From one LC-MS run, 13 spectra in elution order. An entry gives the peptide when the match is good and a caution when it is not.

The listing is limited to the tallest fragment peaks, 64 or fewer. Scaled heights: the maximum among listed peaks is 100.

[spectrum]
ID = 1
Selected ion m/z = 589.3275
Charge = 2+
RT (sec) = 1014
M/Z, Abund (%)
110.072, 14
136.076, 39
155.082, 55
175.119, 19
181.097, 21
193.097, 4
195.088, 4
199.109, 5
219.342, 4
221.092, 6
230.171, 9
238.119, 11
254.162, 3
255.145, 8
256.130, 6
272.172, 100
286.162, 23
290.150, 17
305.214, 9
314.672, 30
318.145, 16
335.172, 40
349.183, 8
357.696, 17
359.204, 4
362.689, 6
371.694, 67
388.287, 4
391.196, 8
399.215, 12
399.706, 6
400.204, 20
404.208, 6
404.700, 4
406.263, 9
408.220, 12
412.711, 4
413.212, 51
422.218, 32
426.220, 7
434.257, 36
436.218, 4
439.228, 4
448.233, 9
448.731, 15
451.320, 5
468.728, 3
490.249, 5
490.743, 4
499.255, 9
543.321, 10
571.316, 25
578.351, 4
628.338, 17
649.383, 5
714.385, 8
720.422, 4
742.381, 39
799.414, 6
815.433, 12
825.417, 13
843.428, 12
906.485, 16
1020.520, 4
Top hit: (tmtpro)-TTAAAADPR
Confidence: 85%
Ions assigned: y2+ at 272.172 | y1+ at 175.119 | b7+ at 906.485 | intact tag at 305.214 | b1+ at 406.263 | y2-NH3+ at 255.145 | b4+ at 649.383 | b5+ at 720.422 | b3+ at 578.351 | y2-H2O+ at 254.162

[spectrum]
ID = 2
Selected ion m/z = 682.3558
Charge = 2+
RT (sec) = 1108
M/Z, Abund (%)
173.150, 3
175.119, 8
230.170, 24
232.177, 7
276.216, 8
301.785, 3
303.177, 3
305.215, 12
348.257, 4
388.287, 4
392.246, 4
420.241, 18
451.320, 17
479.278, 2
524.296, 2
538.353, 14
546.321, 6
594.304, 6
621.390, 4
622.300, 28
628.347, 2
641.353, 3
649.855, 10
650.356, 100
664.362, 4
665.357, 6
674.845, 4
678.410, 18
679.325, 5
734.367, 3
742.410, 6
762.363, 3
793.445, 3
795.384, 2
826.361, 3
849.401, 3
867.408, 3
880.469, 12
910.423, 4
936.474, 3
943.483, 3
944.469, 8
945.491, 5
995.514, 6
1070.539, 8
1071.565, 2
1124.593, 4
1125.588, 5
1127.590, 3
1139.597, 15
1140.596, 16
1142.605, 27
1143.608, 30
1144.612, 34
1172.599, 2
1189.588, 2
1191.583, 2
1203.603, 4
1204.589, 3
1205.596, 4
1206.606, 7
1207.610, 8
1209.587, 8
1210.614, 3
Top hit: (tmtpro)-DSDGM(ox)SK(tmtpro)
Confidence: 70%
Ions assigned: precursor-CH4SO++ at 650.356 | b3+ at 622.300 | y4-CH4SO+ at 678.410 | b1+ at 420.241 | y1+ at 451.320 | y2+ at 538.353 | y6-CH4SO+ at 880.469 | intact tag at 305.215 | y6+ at 944.469 | a3+ at 594.304 | y4+ at 742.410 | b4+ at 679.325 | a1+ at 392.246 | y3-CH4SO+ at 621.390 | b5-CH4SO+ at 762.363 | b5+ at 826.361 | a2+ at 479.278

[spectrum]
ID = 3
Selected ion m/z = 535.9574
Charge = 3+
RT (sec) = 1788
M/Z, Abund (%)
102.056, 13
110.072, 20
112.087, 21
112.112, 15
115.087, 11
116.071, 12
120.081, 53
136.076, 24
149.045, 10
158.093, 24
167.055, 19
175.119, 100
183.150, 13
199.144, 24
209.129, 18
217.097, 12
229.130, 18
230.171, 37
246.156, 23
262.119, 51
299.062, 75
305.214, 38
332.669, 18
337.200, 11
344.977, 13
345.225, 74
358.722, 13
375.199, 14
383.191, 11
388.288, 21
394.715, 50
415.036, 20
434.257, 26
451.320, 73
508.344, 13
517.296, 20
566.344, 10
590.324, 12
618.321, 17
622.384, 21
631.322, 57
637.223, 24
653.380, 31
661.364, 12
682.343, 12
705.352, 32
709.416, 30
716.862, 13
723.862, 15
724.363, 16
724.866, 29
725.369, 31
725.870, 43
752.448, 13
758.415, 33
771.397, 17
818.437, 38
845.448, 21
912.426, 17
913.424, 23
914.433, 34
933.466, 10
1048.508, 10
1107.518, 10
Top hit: (tmtpro)-ETM(ox)TAVSDK(tmtpro)
Confidence: 70%
Ions assigned: y1+ at 451.320 | intact tag at 305.214 | y3+ at 653.380 | b1+ at 434.257 | b2-H2O+ at 517.296 | y4+ at 752.448 | imm(E) at 102.056 | b3+ at 682.343 | y2+ at 566.344

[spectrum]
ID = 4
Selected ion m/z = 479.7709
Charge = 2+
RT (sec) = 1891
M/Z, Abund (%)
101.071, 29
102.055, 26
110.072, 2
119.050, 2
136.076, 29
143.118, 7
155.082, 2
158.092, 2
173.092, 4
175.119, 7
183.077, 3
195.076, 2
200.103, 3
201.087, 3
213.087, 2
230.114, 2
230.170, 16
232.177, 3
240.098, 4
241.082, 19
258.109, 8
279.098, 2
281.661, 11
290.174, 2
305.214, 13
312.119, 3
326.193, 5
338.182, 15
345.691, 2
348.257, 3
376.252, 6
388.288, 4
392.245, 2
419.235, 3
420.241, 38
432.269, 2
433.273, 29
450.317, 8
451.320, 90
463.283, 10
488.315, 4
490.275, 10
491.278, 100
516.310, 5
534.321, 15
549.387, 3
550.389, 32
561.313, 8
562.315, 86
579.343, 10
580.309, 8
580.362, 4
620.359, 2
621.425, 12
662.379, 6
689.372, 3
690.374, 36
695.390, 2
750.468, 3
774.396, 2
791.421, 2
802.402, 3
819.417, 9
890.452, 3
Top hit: no confident match
Seems to contain ions of: (tmtpro)-DAAQEAVK(tmtpro) (3+, m/z 480.62): y1+ at 451.320 | b2+ at 491.278 | y2+ at 550.389 | b3+ at 562.315 | y3+ at 621.425 | b4+ at 690.374 | y4+ at 750.468 | b5+ at 819.417 | b6+ at 890.452

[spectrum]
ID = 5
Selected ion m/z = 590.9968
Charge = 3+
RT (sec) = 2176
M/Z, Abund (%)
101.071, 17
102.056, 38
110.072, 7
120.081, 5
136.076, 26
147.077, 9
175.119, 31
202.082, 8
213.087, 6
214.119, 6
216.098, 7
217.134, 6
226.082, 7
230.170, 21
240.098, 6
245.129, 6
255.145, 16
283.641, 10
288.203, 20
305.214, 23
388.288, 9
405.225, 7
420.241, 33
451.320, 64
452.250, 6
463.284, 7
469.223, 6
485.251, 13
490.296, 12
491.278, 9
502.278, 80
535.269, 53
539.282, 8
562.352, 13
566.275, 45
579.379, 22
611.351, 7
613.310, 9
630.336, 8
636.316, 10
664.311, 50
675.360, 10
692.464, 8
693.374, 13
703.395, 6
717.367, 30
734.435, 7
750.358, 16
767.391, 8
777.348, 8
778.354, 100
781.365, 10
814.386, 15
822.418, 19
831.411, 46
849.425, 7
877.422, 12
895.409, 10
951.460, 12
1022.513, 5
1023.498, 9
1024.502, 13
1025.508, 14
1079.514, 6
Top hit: (tmtpro)-GTETEEQIQK(tmtpro)
Confidence: 95%
Ions assigned: y1+ at 451.320 | imm(E) at 102.056 | intact tag at 305.214 | y2+ at 579.379 | b5+ at 822.418 | imm(Q) at 101.071 | b4+ at 693.374 | y2-NH3+ at 562.352 | b6+ at 951.460 | b4-H2O+ at 675.360 | y3+ at 692.464 | b2+ at 463.284 | b7+ at 1079.514
Probable co-eluting peptide: (tmtpro)-DDENVNSQPFM(ox)R (3+, m/z 591.28): y1+ at 175.119 | y3+ at 469.223 | b2+ at 535.269 | y4+ at 566.275 | b3+ at 664.311 | b4+ at 778.354 | y6+ at 781.365 | b5+ at 877.422 | y7+ at 895.409

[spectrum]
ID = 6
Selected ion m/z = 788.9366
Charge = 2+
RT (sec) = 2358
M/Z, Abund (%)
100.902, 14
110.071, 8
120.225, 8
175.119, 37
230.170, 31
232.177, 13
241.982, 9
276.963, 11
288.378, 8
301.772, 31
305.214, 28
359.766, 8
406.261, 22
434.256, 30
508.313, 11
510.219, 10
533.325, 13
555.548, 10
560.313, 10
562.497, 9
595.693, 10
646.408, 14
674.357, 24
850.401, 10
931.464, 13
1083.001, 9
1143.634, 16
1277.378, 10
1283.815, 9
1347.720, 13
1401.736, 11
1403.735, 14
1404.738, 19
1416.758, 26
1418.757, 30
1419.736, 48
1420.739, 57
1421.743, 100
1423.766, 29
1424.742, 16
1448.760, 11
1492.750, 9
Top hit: (tmtpro)-EVIQENGQLSR
Confidence: 85%
Ions assigned: y1+ at 175.119 | b1+ at 434.256 | intact tag at 305.214 | y6+ at 674.357 | a1+ at 406.261 | b3+ at 646.408 | b2+ at 533.325 | y8+ at 931.464 | y5+ at 560.313

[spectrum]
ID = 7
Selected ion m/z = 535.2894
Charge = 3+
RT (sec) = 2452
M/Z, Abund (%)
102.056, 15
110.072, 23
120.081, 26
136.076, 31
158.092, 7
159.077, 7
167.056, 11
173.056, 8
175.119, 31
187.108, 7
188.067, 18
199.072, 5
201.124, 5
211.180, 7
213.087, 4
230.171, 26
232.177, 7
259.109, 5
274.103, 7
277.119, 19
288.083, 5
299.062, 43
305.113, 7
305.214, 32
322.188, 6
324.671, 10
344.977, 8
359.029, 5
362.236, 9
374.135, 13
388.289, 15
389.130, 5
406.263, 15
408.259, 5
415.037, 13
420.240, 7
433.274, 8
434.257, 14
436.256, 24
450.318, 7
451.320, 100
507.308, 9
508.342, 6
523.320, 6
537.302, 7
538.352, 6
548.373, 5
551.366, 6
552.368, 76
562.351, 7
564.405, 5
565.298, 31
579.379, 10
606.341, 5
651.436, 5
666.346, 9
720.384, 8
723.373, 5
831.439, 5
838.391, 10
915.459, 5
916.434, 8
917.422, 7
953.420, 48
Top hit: (tmtpro)-METGDDVTK(tmtpro)
Confidence: 98%
Ions assigned: y1+ at 451.320 | y2+ at 552.368 | b6+ at 953.420 | intact tag at 305.214 | b2+ at 565.298 | b1+ at 436.256 | imm(E) at 102.056 | b5+ at 838.391 | b3+ at 666.346 | int. TGD at 274.103 | a2+ at 537.302 | a1+ at 408.259 | int. GDD at 288.083 | y3+ at 651.436 | int. TGDD at 389.130 | b4+ at 723.373

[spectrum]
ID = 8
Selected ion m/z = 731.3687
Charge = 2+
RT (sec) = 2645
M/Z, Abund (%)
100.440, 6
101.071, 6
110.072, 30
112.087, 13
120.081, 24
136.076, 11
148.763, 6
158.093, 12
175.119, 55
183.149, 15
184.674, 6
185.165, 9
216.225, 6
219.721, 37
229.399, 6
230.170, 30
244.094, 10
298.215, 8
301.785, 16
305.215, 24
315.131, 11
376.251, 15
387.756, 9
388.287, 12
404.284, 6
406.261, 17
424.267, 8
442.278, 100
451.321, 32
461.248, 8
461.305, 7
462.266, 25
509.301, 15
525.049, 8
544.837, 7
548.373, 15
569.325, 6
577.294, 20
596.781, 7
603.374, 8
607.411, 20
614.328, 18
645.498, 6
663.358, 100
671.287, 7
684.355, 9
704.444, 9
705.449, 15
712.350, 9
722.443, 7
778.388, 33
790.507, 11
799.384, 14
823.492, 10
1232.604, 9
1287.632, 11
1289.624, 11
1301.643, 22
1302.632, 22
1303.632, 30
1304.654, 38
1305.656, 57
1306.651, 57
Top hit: (tmtpro)-TYDDGQGFVR
Confidence: 65%
Ions assigned: y6+ at 663.358 | y1+ at 175.119 | y7+ at 778.388 | intact tag at 305.215 | imm(F) at 120.081 | b1+ at 406.261 | b4+ at 799.384 | imm(R-NH3) at 112.087 | y1-NH3+ at 158.093 | b9+ at 1287.632 | imm(Y) at 136.076 | b3+ at 684.355 | y4-NH3+ at 461.248 | b2+ at 569.325 | imm(Q) at 101.071

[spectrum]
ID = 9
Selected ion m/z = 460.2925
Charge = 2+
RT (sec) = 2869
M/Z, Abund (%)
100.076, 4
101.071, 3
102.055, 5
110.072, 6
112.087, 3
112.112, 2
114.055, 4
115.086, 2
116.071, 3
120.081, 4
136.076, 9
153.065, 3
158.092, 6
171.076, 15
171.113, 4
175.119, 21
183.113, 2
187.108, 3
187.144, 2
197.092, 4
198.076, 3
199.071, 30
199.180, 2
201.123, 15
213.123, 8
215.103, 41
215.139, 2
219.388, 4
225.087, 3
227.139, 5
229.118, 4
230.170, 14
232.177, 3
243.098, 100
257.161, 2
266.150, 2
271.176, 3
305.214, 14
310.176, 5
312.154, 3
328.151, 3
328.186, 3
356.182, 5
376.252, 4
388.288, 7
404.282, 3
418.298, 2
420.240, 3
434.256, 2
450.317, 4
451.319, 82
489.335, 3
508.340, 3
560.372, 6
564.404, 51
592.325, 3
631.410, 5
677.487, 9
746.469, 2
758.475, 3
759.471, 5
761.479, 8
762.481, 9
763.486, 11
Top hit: no peptide assigned

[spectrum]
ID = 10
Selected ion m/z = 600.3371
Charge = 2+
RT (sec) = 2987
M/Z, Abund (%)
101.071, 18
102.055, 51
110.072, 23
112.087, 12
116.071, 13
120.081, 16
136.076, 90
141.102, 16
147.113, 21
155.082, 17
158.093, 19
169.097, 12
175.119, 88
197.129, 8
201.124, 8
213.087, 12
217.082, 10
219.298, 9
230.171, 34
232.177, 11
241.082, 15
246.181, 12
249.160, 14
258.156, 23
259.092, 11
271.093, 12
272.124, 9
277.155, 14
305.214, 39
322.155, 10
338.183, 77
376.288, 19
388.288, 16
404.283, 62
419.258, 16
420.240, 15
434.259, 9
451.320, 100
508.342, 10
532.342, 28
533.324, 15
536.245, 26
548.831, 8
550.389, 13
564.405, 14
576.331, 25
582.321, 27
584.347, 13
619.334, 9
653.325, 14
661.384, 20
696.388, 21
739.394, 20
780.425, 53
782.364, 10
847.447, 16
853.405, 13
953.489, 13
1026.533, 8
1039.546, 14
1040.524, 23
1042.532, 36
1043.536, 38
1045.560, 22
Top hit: (tmtpro)-DLYLSER
Confidence: 45%
Ions assigned: imm(Y) at 136.076 | y1+ at 175.119 | y6+ at 780.425 | imm(E) at 102.055 | intact tag at 305.214 | b3+ at 696.388 | y1-NH3+ at 158.093 | b1+ at 420.240 | b2+ at 533.324 | imm(R-NH3) at 112.087

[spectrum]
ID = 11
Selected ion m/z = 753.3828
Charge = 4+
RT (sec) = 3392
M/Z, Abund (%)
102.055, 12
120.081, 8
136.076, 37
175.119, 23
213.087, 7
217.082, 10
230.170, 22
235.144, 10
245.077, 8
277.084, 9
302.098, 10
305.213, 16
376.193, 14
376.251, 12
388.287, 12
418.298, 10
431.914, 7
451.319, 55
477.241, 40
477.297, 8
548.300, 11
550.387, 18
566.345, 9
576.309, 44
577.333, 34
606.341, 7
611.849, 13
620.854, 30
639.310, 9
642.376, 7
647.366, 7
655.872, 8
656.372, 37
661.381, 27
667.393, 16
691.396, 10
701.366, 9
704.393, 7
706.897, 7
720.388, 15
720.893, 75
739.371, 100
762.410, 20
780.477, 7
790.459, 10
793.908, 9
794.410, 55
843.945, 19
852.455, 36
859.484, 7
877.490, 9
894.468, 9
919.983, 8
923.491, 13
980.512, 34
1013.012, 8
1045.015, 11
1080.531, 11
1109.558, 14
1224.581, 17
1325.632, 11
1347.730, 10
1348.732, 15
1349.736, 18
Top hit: no reliable match

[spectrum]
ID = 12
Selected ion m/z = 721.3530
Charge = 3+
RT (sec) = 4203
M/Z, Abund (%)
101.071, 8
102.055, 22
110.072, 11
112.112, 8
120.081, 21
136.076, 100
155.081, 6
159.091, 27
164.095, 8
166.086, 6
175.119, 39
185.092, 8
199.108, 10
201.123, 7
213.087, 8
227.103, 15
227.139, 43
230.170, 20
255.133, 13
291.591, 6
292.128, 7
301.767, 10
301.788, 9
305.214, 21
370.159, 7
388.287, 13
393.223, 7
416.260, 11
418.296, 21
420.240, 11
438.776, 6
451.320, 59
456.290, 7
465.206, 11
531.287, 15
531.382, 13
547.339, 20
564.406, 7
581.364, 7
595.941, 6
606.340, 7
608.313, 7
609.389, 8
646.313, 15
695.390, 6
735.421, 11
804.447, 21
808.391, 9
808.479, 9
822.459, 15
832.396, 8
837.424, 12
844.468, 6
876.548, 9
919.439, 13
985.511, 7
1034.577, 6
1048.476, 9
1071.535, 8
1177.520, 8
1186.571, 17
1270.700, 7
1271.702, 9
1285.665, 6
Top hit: (tmtpro)-LETSSYEESWDDIQR
Confidence: 90%
Ions assigned: imm(Y) at 136.076 | y1+ at 175.119 | imm(W) at 159.091 | imm(E) at 102.055 | intact tag at 305.214 | b5-H2O+ at 804.447 | b1+ at 418.296 | b2+ at 547.339 | b5+ at 822.459 | y4+ at 531.287 | y5+ at 646.313 | y7+ at 919.439 | y3+ at 416.260 | b4+ at 735.421 | y8+ at 1048.476 | y9+ at 1177.520 | imm(Q) at 101.071 | y6+ at 832.396 | b6+ at 985.511

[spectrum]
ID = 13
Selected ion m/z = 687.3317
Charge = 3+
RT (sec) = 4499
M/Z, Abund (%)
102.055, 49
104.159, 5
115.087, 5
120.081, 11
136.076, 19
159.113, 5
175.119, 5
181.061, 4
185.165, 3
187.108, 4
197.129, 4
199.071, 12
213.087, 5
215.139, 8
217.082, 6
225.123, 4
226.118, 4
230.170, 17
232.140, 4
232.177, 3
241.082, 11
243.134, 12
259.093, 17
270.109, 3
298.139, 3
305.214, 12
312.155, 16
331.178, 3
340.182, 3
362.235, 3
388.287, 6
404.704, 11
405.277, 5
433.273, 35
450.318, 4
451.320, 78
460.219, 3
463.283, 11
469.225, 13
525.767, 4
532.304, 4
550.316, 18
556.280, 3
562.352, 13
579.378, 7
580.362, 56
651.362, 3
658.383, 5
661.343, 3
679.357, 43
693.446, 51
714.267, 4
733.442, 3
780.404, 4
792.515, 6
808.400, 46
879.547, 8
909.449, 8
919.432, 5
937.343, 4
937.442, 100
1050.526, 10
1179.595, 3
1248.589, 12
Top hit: no confident match
Seems to contain ions of: (tmtpro)-GTSEEELESVLEK(tmtpro) (3+, m/z 686.71): y1+ at 451.320 | b2+ at 463.283 | b3+ at 550.316 | y2+ at 580.362 | b4+ at 679.357 | y3+ at 693.446 | y4+ at 792.515 | b5+ at 808.400 | y5+ at 879.547 | b6+ at 937.442 | b7+ at 1050.526

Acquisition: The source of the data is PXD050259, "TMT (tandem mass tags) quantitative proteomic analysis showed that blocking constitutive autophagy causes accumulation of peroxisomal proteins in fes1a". Origin (species): Arabidopsis thaliana. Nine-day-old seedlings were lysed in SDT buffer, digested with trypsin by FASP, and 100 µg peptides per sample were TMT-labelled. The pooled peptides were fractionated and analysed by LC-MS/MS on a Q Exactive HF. Recorded for this sample: material: seedlings; medium: MS solid medium. The proteins were cleaved with trypsin. Instrument and fragmentation method: Q Exactive HF, HCD.